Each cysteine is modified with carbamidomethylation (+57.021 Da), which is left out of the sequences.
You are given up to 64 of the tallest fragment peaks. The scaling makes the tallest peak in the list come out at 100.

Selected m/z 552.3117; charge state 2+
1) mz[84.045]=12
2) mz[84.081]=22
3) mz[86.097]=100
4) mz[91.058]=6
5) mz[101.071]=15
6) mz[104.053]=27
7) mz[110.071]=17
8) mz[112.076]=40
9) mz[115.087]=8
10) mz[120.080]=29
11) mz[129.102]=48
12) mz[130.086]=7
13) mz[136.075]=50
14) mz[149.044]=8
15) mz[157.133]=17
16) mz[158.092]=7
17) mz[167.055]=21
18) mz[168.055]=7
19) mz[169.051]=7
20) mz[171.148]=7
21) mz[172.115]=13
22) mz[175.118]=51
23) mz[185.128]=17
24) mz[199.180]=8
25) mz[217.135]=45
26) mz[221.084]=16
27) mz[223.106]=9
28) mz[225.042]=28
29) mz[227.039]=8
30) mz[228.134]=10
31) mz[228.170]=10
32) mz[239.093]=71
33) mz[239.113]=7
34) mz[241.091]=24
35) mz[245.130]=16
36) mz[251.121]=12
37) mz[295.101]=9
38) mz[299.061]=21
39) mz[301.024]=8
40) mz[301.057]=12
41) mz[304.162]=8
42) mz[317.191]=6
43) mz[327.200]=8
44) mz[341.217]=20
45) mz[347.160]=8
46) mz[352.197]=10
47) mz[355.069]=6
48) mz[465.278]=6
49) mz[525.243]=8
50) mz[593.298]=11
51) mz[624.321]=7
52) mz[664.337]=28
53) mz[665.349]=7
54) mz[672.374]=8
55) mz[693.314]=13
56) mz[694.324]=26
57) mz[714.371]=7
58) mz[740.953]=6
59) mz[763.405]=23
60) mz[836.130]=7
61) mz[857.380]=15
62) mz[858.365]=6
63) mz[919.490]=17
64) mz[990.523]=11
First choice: IAK[Formyl]VAFEAAR [strong]
PTMs: formylation on K3
Chemical formula: C50H82N14O14
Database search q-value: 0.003
Neutral mass: 1102.609 Da
Interpreted peaks: 86.097 Imm-L/I, 175.118 y1, 120.080 Imm-F, 664.337 y6, 763.405 y7, 341.217 b3, 919.490 y8, 157.133 a2, 185.128 b2, 84.045 Imm-E-18, 990.523 y9, 593.298 y5, 327.200 int. AK[Formyl]V, 158.092 y1-17, 317.191 y3

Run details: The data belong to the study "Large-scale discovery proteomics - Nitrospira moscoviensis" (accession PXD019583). The analysed material came from Nitrospira moscoviensis. Sample conditions: run type: fraction series; strain: M-1; genome: NZ_CP011801.1; material: cells; medium: NOB mineral salts medium with nitrite; setting: membrane bioreactor, steady state; extract: soluble protein fraction, high pH reversed-phase fractionated; fraction: high pH fraction 5. Protease used: trypsin. The instrument in this experiment was Q Exactive.